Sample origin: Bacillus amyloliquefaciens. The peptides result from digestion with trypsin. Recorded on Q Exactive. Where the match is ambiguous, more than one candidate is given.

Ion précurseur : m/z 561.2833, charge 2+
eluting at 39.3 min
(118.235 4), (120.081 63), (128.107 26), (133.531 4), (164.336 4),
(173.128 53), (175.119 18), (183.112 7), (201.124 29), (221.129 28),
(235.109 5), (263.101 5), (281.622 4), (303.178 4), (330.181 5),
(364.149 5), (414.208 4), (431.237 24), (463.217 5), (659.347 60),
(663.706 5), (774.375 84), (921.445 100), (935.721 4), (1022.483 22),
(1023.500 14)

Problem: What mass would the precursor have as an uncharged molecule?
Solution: 1120.552 Da. Working: subtract the proton mass 1.00728 from the m/z, then multiply by 2.

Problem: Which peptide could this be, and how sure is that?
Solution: VTFDVEQGAR, probability 99%

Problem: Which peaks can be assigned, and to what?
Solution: immonium F at 120.081, a2 at 173.128, y1 at 175.119, b2-H2O at 183.112, b2 at 201.124, internal FD-CO at 235.109, internal FD at 263.101, y3 at 303.178, y6^2 at 330.181, internal TFD at 364.149, y4-NH3 at 414.208, y4 at 431.237, b4 at 463.217, y6 at 659.347, y7 at 774.375, y8 at 921.445, y9 at 1022.483

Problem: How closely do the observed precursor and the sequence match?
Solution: With a calculated m/z of 561.2829, the error comes to +0.7 ppm.

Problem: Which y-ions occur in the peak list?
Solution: y1, y3, y4, y6, y7, y8 and y9.

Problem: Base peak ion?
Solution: m/z 921.445 corresponds to y8, i.e. the last 8 residues (FDVEQGAR), charge 1+.